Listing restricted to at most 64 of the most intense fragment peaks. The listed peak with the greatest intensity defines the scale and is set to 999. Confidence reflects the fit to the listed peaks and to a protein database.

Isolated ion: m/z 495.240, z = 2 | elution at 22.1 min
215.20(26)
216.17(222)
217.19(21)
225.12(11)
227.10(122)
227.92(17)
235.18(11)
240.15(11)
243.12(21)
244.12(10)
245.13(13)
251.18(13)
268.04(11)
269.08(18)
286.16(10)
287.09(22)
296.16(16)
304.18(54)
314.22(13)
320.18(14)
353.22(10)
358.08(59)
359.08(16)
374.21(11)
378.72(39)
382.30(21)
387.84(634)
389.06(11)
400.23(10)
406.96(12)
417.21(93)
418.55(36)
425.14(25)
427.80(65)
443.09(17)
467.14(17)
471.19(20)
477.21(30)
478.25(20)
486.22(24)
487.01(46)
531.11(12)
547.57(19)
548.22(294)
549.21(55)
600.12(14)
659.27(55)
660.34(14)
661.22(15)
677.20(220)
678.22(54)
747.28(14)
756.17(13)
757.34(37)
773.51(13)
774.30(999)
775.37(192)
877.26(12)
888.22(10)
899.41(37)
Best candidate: TNPEMIER (near certain, 99%)
Formula: C40H68N12O15S; Calculated mass: 988.4648 Da; Matched intensity: 76%; Backbone bonds with an ion: 5 of 7; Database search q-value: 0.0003; Protein: ATP-dependent dethiobiotin synthetase BioD (bioD, P53558); Protein positions: 184-191; Protein's organism: Bacillus subtilis; Measured neutral mass: 988.465 Da; Residues whose order the peaks leave open: T1-N2, E7-R8
Peak labels:
304.18,y2 +ER
417.21,y3 +I
548.22,y4 +M
677.20,y5 +E
774.30,y6 +P
387.84,y6++
216.17,b2 +TN
287.09,y2-NH3
659.27,y5-H2O
757.34,y6-NH3
425.14,b4-NH3
486.22,parent-H2O++
549.21,y4 isotope
660.34,y5-H2O isotope
678.22,y5 isotope
775.37,y6 isotope

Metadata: The sample analysed here came from Bacillus subtilis subsp. subtilis NCIB 3610 = ATCC 6051 = DSM 10. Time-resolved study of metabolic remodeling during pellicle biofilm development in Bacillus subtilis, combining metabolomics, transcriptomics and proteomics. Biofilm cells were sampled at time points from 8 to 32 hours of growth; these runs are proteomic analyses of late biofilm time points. Sample details: strain: NCIB 3610; material: pellicle biofilm cells; time: 32 h. Proteolysis was carried out with trypsin. Peptides were fragmented with HCD. Fragment tolerance: 0.5 m/z.